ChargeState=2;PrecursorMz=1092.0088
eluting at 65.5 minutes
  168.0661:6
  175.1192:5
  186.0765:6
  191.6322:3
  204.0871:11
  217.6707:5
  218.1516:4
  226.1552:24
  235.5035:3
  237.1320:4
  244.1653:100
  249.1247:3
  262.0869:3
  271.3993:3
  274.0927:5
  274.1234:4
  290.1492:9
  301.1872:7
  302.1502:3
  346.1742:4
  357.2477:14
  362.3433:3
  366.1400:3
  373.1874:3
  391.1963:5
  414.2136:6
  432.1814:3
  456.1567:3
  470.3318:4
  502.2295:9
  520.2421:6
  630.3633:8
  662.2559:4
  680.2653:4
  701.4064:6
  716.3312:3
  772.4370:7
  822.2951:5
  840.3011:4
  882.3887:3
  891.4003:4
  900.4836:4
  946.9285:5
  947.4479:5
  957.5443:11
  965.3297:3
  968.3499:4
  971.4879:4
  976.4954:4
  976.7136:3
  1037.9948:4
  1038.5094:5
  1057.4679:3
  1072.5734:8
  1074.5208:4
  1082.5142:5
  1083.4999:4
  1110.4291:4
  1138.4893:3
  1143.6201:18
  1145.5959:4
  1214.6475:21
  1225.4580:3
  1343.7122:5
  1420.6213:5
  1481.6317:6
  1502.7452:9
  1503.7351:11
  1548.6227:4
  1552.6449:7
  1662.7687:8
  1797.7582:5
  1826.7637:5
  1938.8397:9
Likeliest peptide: AAFTEC(cam)C(cam)QAADK(cm)AAC(cam)LLPK, 0.75
Precursor neutral mass: 2182.003 Da
Peak assignments:
226.1552 y2-H2O
244.1653 y2
249.1247 int FT
274.1234 int C(cam)L
290.1492 b3
357.2477 y3
373.1874 b4-H2O
391.1963 b4
470.3318 y4
502.2295 b5-H2O
520.2421 b5
630.3633 y5
662.2559 b6-H2O
680.2653 b6
701.4064 y6
772.4370 y7
822.2951 b7-H2O
840.3011 b7
968.3499 b8
1083.4999 parent-NH3^2
1110.4291 b10
1225.4580 b11
1343.7122 y12
1503.7351 y13
1826.7637 b16

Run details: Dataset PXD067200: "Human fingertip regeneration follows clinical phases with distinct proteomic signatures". Biological source: Homo sapiens. Human fingertip amputations were treated with a silicone finger cap with a reservoir from which wound fluid was collected at regular intervals during regeneration. Wound fluid proteomes were profiled by gel-based LC-MS/MS to characterize four clinically defined regeneration phases (coagulation, hypergranulation, proliferation, epithelialization). Each wound fluid sample was separated on a gel and cut into several regions that were measured separately. Sample conditions: material: wound fluid; clinical group: fingertip amputation wound; treatment: silicone finger cap. Protease: trypsin. Measurements were performed with Q Exactive HF as the instrument.